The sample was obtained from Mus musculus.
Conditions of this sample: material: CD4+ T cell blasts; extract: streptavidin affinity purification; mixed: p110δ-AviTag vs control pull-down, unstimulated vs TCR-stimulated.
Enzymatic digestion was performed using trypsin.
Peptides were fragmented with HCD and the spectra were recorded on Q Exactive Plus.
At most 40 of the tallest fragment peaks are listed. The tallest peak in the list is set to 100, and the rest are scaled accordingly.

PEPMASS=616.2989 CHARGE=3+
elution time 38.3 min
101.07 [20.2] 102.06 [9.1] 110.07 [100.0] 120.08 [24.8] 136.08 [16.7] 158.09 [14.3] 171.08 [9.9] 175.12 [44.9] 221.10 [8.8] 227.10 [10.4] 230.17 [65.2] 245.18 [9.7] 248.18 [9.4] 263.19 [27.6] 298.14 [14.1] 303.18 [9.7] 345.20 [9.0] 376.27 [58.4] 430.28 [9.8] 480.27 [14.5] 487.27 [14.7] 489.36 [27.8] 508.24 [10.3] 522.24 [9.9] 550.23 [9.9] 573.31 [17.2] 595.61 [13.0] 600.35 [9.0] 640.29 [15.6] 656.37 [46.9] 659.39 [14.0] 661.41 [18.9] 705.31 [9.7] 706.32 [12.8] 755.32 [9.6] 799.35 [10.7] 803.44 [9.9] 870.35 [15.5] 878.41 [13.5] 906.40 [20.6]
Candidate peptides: {"(+229.16)-SYC(+57.02)N(+0.98)DQSTGDIK(+229.16)": 0.99}
Modifications: a TMT 6/10/11-plex tag on the N-terminus, carbamidomethylation on C3, deamidation on N4 and a TMT 6/10/11-plex tag on K12
Formula: C71[13C]8H125N17[15N]2O29S
Theoretical neutral mass: 1845.8820 Da
Intensity explained: 34%
Bonds covered: 7 of 11
Protein: Hypoxanthine-guanine phosphoribosyltransferase (Hprt1, P00493)
Location: 104-115
Organism: Mus musculus
Observed mass: 1845.875 Da
Assigned peaks:
101.07  imm. Q
136.08  imm. Y
230.17  whole tag
245.18  y2++
376.27  y1
480.27  b2
489.36  y2
640.29  b3
661.41  y4
755.32  b4
870.35  b5